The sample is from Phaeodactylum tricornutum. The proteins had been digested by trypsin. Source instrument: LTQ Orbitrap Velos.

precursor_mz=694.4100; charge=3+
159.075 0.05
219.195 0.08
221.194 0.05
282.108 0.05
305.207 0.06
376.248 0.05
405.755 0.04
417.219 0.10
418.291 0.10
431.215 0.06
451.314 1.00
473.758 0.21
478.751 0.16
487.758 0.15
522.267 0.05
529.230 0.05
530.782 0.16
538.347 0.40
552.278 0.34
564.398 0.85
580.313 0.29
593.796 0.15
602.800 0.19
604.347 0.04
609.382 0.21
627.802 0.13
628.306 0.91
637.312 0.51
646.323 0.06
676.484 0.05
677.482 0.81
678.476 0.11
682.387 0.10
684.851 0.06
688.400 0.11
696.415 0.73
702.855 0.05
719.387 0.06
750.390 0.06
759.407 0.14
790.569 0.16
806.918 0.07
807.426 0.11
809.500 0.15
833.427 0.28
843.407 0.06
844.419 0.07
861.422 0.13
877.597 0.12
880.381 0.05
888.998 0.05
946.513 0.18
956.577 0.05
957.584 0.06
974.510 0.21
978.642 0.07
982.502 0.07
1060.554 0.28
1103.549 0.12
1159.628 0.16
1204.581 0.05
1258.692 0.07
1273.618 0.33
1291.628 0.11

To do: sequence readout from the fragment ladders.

The uncharged mass of the precursor at m/z 694.4100 (3+) is 2080.208 Da.

Here is the y series, read from the C-terminus and starting from water plus a proton (19.018):
y1 451.314: +432.296 = K(+304.21)
y2 564.398: +113.084 = L/I
y3 677.482: +113.084 = L/I
y4 790.569: +113.087 = L/I
y5 877.597: +87.028 = S
y6 978.642: +101.045 = T
Subtracting the last y ion from MH+: 1102.57 = an unresolved gap

Starting from a proton (1.007), the b series reads from the N-terminus:
b1 376.248: +375.241 = A with the terminal +304.21
b? 861.422: +485.174 = an unresolved gap
b? 974.510: +113.088 = L/I
b? 1103.549: +129.039 = E
b? 1204.581: +101.032 = T
b? 1291.628: +87.047 = S

What the steps support is [iTRAQ8plex]-A[485.174]LETSLLLK[iTRAQ8plex]; they leave the rest open. Leu and Ile weigh the same, so both are written L.

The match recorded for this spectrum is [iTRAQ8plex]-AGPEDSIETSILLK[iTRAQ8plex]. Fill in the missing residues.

485.174: GPEDS, 485.176 by calculation
Calculated mass 2080.188 Da; observed 2080.208 Da.

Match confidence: 90%
Peaks accounted for: [(376.248, "b1"), (451.314, "y1"), (564.398, "y2"), (677.482, "y3"), (688.400, "p-H2O+++"), (790.569, "y4"), (833.427, "a6"), (843.407, "b6-H2O"), (861.422, "b6"), (877.597, "y5"), (946.513, "a7"), (974.510, "b7"), (978.642, "y6"), (1103.549, "b8"), (1204.581, "b9"), (1273.618, "b10-H2O"), (1291.628, "b10")]